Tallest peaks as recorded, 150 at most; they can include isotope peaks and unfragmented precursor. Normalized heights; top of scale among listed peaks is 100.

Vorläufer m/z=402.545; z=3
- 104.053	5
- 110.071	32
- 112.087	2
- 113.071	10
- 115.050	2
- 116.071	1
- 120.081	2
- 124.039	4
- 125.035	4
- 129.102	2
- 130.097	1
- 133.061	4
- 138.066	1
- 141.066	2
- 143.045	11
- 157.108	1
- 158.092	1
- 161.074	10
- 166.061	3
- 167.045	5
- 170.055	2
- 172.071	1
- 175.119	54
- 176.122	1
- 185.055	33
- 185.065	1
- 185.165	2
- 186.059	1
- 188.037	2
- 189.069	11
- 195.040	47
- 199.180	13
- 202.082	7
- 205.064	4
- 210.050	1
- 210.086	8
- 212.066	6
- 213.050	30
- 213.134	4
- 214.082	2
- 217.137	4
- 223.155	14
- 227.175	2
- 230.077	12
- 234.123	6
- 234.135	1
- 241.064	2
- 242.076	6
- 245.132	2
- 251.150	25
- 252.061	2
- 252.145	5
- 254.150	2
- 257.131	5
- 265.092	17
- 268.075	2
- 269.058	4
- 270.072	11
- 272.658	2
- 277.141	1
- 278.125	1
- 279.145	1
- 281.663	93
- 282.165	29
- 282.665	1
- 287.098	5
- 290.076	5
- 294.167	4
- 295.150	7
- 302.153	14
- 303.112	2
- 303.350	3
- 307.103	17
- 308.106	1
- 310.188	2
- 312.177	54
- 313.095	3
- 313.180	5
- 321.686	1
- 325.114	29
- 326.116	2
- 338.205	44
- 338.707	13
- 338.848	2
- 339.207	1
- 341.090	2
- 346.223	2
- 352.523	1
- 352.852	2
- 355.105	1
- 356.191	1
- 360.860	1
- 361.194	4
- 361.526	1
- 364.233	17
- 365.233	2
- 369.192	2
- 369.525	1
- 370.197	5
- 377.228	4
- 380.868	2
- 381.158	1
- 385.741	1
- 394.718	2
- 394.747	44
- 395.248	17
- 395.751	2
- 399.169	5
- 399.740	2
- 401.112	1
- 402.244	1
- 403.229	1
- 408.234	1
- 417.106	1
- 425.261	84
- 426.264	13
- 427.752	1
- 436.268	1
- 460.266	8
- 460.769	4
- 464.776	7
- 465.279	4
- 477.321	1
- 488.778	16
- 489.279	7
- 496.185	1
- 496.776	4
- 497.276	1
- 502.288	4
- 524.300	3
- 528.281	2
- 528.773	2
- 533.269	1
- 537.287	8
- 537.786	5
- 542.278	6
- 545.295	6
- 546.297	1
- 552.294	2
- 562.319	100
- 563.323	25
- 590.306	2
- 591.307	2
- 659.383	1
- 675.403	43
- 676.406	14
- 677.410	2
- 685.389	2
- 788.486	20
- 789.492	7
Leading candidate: DNGMLLHIHR
Match probability: 99%
Bond coverage: 8 of 9 | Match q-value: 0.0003 | Measured neutral mass: 1204.613 Da | Order not shown by the fragments: D1-N2
Peak annotations: 104.05: imm. M | 110.07: imm. H | 112.09: imm. R-NH3 | 157.11: y1-H2O | 158.09: y1-NH3 | 161.07: internal-GM-CO | 172.07: internal-NG | 175.12: y1 | 176.12: y1 M+1 | 189.07: internal-GM | 199.18: internal-LL-CO | 202.08: a2 | 212.07: b2-H2O | 213.05: b2-NH3 | 213.13: y3(2+) | 217.14: internal-ML-CO | 223.16: internal-LH-CO | 227.18: internal-LL | 230.08: b2 | 245.13: internal-ML | 251.15: internal-LH | 270.07: b3-NH3 | 281.66: y4(2+) | 282.17: y4(2+) M+1 | 282.67: y4(2+) M+2 | 287.10: b3 | 294.17: y2-H2O | 295.15: y2-NH3 | 302.15: internal-GML | 303.11: internal-NGM | 312.18: y2 | 313.18: y2 M+1 | 338.21: y5(2+) | 338.71: y5(2+) M+1 | 339.21: y5(2+) M+2 | 364.23: internal-LLH | 365.23: internal-LLH M+1 | 394.75: y6(2+) | 395.25: y6(2+) M+1 | 395.75: y6(2+) M+2 | 408.23: y3-NH3 | 425.26: y3 | 426.26: y3 M+1 | 460.27: y7(2+) | 460.77: y7(2+) M+1 | 488.78: y8(2+) | 489.28: y8(2+) M+1 | 537.29: y9-NH3(2+) | 537.79: y9-NH3(2+) M+1 | 545.30: y4-NH3 | 546.30: y4-NH3 M+1 | 562.32: y4 | 563.32: y4 M+1 | 675.40: y5 | 676.41: y5 M+1 | 677.41: y5 M+2 | 788.49: y6 | 789.49: y6 M+1

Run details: Sample conditions: organism: microbial mat metagenome (Epsilon- and Gammaproteobacteria); material: filamentous microbial biofilm; setting: shallow-water marine gas vent, about 3 m depth; extract: total protein, Laemmli buffer and urea, in-gel trypsin digest; method: label-free nanoLC-MS/MS, C18, Q Exactive HF, data-dependent acquisition. The peptides result from digestion with trypsin.